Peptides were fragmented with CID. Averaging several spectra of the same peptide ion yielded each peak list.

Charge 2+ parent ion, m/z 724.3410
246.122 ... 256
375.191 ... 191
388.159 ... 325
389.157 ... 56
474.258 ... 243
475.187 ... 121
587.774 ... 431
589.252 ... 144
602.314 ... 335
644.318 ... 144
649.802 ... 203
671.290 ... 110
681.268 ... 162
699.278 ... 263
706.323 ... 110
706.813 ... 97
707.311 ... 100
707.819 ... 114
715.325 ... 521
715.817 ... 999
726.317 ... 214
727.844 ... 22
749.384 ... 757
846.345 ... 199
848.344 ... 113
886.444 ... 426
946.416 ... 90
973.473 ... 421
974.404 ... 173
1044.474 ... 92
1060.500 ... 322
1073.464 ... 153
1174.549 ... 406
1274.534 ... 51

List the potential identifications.
#1 C[Carbamidomethyl]LNSSHFQVAER (99%)

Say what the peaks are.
{"375.191": "y3 +AER", "474.258": "y4 +V", "602.314": "y5 +Q", "749.384": "y6 +F", "886.444": "y7 +H", "973.473": "y8 +S", "1060.500": "y9 +S", "1174.549": "y10 +N", "587.774": "y10^2", "644.318": "y11^2 +L", "388.159": "b3 +C[Carbamidomethyl]LN", "475.187": "b4 +S", "699.278": "b6 +SH", "846.345": "b7 +F", "974.404": "b8 +Q", "1073.464": "b9 +V", "681.268": "b6-H2O", "246.122": "a2", "671.290": "a6", "946.416": "a8", "715.325": "parent-H2O^2", "715.817": "parent-NH3^2", "389.157": "b3 isotope"}

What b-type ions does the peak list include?
b3, b4, b6, b7, b8 and b9.

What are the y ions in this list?
y3, y4, y5, y6, y7, y8, y9, y10 and y11.

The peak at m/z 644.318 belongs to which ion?
m/z 644.318: y11^2, the last 11 residues (LNSSHFQVAER), charge 2+.